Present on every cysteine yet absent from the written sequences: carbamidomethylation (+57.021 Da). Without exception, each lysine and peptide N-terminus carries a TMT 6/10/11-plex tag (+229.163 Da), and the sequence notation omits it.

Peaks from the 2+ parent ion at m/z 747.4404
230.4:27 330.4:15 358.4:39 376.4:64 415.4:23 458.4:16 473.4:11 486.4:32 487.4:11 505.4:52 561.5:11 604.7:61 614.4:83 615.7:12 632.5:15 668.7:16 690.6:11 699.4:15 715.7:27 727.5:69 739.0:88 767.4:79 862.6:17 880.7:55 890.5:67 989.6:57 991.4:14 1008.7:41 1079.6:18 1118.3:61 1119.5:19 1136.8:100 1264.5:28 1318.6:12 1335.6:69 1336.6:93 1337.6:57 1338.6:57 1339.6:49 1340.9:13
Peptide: QGAQLYVEK [high]
Elemental formula: C62[13C]8H114N14[15N]2O19
Theoretical neutral mass: 1492.8655 Da
Precursor error: +0.5 ppm
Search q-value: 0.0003
Source protein: Ubiquitin carboxyl-terminal hydrolase 24 (USP24, Q9UPU5)
Residues: 809-817
Protein's organism: Homo sapiens
Observed mass: 1492.866 Da
Order taken from the database: none
Fragment matches:
230.4 27 n/a
330.4 15 a1
358.4 39 b1
376.4 64 y1
415.4 23 b2
458.4 16 a3
473.4 11 n/a
486.4 32 b3
487.4 11 n/a
505.4 52 y2
561.5 11 n/a
604.7 61 n/a
614.4 83 b4
615.7 12 n/a
632.5 15 n/a
668.7 16 n/a
690.6 11 n/a
699.4 15 n/a
715.7 27 n/a
727.5 69 b5
739.0 88 n/a
767.4 79 y4
862.6 17 a6 or y5-H2O
880.7 55 y5
890.5 67 b6
989.6 57 b7
991.4 14 n/a
1008.7 41 y6
1079.6 18 y7
1118.3 61 n/a
1119.5 19 n/a
1136.8 100 y8
1264.5 28 n/a
1318.6 12 n/a
1335.6 69 n/a
1336.6 93 n/a
1337.6 57 n/a
1338.6 57 n/a
1339.6 49 n/a
1340.9 13 n/a

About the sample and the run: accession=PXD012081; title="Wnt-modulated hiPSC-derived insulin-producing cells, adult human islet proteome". Sample species: Homo sapiens. Proteolysis was carried out with trypsin. Instrument: Orbitrap Fusion, CID. Fragment m/z values are accurate only to about 0.5.